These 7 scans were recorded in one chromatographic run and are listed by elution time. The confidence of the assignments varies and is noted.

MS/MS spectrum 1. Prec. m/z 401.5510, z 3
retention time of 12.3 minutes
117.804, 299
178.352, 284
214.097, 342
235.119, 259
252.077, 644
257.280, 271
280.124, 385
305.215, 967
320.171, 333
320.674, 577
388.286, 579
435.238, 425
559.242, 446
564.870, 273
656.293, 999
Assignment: unassigned
Precursor neutral mass: 1201.631 Da

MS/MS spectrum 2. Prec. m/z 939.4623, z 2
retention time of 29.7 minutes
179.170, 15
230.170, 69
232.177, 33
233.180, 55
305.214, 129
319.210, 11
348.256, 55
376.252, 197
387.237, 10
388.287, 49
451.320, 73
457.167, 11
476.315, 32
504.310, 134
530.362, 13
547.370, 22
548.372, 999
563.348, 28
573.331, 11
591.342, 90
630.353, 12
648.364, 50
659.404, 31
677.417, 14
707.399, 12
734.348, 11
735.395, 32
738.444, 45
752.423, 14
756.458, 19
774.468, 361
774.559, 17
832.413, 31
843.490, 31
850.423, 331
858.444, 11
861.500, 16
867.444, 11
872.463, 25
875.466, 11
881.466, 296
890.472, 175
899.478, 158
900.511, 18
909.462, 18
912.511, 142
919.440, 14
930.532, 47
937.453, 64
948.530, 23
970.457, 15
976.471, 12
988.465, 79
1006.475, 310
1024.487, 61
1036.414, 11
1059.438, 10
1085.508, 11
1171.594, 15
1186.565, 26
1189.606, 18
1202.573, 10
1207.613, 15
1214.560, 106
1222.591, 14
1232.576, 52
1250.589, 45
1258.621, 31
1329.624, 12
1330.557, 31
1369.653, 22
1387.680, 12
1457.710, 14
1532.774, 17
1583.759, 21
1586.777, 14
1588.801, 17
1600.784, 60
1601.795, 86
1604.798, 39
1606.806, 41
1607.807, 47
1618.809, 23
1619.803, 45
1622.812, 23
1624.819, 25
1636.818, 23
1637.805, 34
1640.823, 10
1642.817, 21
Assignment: (+304.21)-AQSGSDSS(+79.97)PEPK(+304.21)
Conf.: high
Other possibilities: (+304.21)-AQSGSDS(+79.97)SPEPK(+304.21) (very low)
Positional isomers that this scan does not fully resolve.
Calculated mass: 1876.9065 Da | Protein match: Serine/arginine repetitive matrix protein 2 (SRRM2, Q9UQ35) | Protein positions: 1614-1625 | Precursor neutral mass: 1876.910 Da
Ions assigned for the leading candidate: whole tag 305.214, a(1) 348.256, b(1) 376.252, y(1) 451.320, a(2) 476.315, b(2) 504.310, y(2)-H2O 530.362, y(2) 548.372, a(3) 563.348, b(3)-H2O 573.331, b(3) 591.342, b(4)-H2O 630.353, b(4) 648.364, y(3)-H2O 659.404, y(3) 677.417, a(5) 707.399, b(5) 735.395, y(4)-H2O 756.458, y(4) 774.468, b(6)-H2O 832.413, y(5)-H3PO4 843.490, b(6) 850.423, parent-H3PO4++ 890.472, a(7) 909.462, b(7)-H2O 919.440, b(7) 937.453, b(8)-H3PO4 1006.475, y(9)-H3PO4 1189.606, b(10)-H3PO4 1232.576, b(11)-H3PO4 1329.624, b(10) 1330.557

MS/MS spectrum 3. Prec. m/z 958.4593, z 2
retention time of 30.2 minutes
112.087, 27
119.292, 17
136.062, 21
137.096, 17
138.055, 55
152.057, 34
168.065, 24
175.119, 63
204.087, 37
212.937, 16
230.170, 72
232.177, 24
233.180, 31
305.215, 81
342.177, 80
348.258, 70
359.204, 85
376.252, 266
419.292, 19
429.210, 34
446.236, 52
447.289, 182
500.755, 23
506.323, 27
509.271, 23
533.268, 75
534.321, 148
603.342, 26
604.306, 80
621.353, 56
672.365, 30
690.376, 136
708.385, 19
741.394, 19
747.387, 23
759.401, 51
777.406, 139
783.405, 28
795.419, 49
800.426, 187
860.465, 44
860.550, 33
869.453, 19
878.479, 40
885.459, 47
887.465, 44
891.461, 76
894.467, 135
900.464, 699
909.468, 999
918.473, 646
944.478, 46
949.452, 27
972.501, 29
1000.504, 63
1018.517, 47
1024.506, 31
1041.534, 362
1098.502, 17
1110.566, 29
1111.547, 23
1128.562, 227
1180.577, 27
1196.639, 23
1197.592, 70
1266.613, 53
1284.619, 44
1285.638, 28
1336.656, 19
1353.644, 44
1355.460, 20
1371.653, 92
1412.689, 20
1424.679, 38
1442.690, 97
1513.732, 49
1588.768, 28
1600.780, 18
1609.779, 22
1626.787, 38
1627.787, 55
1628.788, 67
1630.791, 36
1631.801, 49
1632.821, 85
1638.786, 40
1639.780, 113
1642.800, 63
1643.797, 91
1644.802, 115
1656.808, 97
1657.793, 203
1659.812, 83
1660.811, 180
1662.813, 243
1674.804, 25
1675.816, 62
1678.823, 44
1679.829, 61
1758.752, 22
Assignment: (+304.21)-AASSSS(+79.97)PGSPVASSPSR
Conf.: low
Other possibilities: (+304.21)-AASSS(+79.97)SPGSPVASSPSR (low)
Positional isomers that this scan does not fully resolve.
Protein match: Golgi-specific brefeldin A-resistance guanine nucleotide exchange factor 1 (GBF1, Q92538) | Protein positions: 1777-1793 | Precursor neutral mass: 1914.904 Da
Ions assigned for the leading candidate: imm(R-NH3) 112.087, y(1) 175.119, whole tag 305.215, y(3)-NH3 342.177, a(1) 348.258, y(3) 359.204, b(1) 376.252, a(2) 419.292, y(4)-NH3 429.210, y(4) 446.236, b(2) 447.289, a(3) 506.323, internal PGSPVA 509.271, y(5) 533.268, b(3) 534.321, b(4)-H2O 603.342, y(6) 604.306, b(4) 621.353, b(5)-H2O 690.376, b(5) 708.385, b(6)-H3PO4 777.406, y(8)-NH3 783.405, y(8) 800.426, y(9)-H2O 869.453, y(9) 887.465, parent-H3PO4++ 909.468, y(10) 944.478, parent-H2O++ 949.452, b(9)-H3PO4 1018.517, y(11)-NH3 1024.506, y(11) 1041.534, y(13)-H3PO4 1197.592, y(14)-H3PO4 1284.619, y(15)-H3PO4 1371.653, y(16)-H3PO4 1442.690

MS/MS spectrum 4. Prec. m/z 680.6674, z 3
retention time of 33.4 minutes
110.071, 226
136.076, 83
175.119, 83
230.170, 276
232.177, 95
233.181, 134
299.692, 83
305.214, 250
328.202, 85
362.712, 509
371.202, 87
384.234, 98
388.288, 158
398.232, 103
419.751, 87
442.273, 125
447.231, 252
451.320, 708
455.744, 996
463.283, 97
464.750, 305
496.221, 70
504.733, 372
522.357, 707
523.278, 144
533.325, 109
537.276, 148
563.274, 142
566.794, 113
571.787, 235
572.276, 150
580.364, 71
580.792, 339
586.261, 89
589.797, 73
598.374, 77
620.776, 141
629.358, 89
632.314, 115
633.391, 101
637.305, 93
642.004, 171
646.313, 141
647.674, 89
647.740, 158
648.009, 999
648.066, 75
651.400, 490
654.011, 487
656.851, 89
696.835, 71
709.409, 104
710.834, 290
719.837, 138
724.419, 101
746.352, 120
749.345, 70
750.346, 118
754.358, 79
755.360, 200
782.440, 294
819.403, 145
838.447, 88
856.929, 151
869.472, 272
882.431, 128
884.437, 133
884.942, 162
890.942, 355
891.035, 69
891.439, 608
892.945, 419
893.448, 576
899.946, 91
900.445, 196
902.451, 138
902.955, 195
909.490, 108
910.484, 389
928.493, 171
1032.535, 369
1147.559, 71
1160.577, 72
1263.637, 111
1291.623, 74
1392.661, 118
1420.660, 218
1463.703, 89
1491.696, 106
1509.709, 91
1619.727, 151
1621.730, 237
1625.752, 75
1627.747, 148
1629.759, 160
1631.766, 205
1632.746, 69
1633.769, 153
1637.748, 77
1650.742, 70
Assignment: (+304.21)-HRGS(+79.97)ADYSMEAK(+304.21)
Conf.: very high
Calculated mass: 2038.9793 Da | Protein match: Transducin-like enhancer protein 3 (TLE3, Q04726) | Protein positions: 214-225 | Precursor neutral mass: 2038.980 Da
Ions assigned: imm(H) 110.071, imm(Y) 136.076, b(2)++ 299.692, whole tag 305.214, b(3)++ 328.202, b(4)-H3PO4++ 362.712, b(5)-H3PO4++ 398.232, b(1) 442.273, y(1) 451.320, b(6)-H3PO4++ 455.744, b(6)-NH3++ 496.221, b(6)++ 504.733, y(2) 522.357, b(7)-H3PO4++ 537.276, b(2)-H2O 580.364, b(8)-H3PO4++ 580.792, b(7)++ 586.261, b(2) 598.374, b(8)-H2O++ 620.776, y(3)-H2O 633.391, b(9)-H3PO4++ 646.313, parent-H3PO4+++ 648.009, y(3) 651.400, b(10)-H3PO4++ 710.834, b(4)-H3PO4 724.419, b(11)-H3PO4++ 746.352, y(4) 782.440, y(5) 869.472, b(6)-H3PO4 910.484, y(6) 1032.535, y(7) 1147.559, b(8)-H3PO4 1160.577, b(9)-H3PO4 1291.623, b(10)-H3PO4 1420.660, b(11)-H3PO4 1491.696

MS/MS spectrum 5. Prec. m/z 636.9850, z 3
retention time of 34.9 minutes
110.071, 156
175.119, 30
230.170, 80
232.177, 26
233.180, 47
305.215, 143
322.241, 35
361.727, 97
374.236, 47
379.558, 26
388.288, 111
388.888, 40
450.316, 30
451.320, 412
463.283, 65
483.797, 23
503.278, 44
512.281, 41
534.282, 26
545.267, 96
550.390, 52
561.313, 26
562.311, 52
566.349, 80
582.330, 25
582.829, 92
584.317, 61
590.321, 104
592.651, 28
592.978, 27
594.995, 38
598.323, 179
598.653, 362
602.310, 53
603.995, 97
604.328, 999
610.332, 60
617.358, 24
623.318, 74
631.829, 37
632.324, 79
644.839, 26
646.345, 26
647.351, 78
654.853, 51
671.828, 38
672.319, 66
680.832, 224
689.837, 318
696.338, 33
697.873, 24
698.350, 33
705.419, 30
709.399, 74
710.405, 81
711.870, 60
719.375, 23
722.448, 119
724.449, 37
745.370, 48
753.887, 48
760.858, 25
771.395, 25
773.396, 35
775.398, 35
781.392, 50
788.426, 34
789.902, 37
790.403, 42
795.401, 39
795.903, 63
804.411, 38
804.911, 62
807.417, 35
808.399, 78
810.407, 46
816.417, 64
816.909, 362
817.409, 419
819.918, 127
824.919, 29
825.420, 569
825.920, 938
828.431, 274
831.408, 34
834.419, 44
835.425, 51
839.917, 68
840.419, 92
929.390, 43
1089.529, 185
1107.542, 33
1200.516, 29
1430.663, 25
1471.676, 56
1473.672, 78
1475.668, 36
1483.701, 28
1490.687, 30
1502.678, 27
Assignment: (+304.21)-S(+79.97)EREWDRDK(+304.21)
Conf.: high
Calculated mass: 1907.9388 Da | Protein match: Apoptotic chromatin condensation inducer in the nucleus (ACIN1, Q9UKV3) | Protein positions: 1161-1169 | Precursor neutral mass: 1907.933 Da
Ions assigned: whole tag 305.215, y(3)++ 361.727, y(1) 451.320, b(2)-H3PO4 503.278, y(5)++ 512.281, b(6)-H3PO4++ 545.267, y(2) 566.349, parent-H3PO4+++ 604.328, b(7)-H3PO4++ 623.318, y(7)-NH3++ 646.345, y(7)++ 654.853, b(8)-H3PO4++ 680.832, y(3)-NH3 705.419, y(8)++ 719.375, y(3) 722.448, b(4)-H3PO4 788.426, b(6)-H3PO4 1089.529

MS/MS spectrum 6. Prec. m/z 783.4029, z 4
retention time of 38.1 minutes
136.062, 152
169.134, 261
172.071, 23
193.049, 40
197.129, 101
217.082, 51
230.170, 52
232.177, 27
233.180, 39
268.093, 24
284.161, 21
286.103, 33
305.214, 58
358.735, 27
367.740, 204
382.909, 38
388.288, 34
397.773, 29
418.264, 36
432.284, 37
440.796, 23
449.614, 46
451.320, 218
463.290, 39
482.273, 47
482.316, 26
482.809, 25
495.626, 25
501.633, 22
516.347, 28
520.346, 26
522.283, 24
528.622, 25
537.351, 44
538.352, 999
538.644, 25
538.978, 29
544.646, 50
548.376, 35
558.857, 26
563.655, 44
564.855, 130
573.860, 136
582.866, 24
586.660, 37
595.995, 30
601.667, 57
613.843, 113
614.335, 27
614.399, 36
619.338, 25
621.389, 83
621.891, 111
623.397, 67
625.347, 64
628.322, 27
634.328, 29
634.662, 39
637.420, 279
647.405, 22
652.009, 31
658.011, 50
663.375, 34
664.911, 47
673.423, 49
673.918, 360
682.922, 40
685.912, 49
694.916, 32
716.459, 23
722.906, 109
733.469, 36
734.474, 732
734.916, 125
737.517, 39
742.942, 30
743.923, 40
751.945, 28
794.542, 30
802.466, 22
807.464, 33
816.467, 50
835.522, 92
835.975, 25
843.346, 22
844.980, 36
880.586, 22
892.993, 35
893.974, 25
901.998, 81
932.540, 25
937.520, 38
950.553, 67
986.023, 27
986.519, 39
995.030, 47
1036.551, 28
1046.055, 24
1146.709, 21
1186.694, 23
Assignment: unassigned
Precursor neutral mass: 3129.582 Da

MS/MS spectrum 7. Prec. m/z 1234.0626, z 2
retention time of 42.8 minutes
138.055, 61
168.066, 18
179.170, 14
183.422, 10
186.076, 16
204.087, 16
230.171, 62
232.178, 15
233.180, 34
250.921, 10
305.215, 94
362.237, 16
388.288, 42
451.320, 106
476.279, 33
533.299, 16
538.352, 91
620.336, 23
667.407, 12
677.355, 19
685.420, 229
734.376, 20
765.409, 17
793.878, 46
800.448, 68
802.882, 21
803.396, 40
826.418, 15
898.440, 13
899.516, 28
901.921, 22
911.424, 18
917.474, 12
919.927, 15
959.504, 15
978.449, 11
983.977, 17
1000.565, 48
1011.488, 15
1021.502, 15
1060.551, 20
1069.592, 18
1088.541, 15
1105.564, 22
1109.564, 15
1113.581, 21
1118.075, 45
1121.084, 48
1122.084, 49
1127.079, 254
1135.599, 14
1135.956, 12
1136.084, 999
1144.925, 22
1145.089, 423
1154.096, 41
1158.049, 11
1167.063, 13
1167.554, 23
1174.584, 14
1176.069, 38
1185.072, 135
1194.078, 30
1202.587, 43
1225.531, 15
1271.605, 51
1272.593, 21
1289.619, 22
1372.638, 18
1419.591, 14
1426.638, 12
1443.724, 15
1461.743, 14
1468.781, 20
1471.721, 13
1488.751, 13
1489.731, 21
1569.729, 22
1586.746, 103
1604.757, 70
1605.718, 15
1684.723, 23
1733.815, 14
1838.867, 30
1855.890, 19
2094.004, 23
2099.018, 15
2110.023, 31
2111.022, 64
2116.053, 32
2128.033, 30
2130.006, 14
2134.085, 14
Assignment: (+304.21)-GNGSGGS(+79.97)RENS(+79.97)TVDFSK(+304.21)
Conf.: high
Other possibilities: (+304.21)-GNGSGGS(+79.97)RENST(+79.97)VDFSK(+304.21) (very low)
Positional isomers that this scan does not fully resolve.
Calculated mass: 2466.1075 Da | Protein match: Sodium bicarbonate cotransporter 3 (SLC4A7, Q9Y6M7) | Protein positions: 397-413 | Precursor neutral mass: 2466.111 Da
Ions assigned for the leading candidate: whole tag 305.215, b(1) 362.237, y(1) 451.320, b(2) 476.279, b(3) 533.299, y(2) 538.352, b(4) 620.336, y(3)-H2O 667.407, b(5) 677.355, y(3) 685.420, b(6) 734.376, y(4) 800.448, b(7)-H3PO4 803.396, y(5) 899.516, b(8)-H3PO4 959.504, y(6) 1000.565, y(7)-H3PO4 1069.592, b(9)-H3PO4 1088.541, y(7) 1167.554, parent-H3PO4++ 1185.072, b(10)-H3PO4 1202.587, y(10)-H3PO4 1468.781, b(14)-H3PO4 1684.723

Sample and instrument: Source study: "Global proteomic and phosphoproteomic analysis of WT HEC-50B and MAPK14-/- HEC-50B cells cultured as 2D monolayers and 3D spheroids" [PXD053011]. The sample was sourced from Homo sapiens. Sample conditions: strain: HEC-50B; material: cells; time: 12 days culture; extract: phosphopeptides (Fe-NTA enrichment); mixed conditions: wild type and MAPK14 knockout, 2D monolayer and 3D spheroid; fraction: 2. Proteins were cut into peptides with trypsin. Acquisition details: instrument Orbitrap Exploris 480, fragmentation HCD.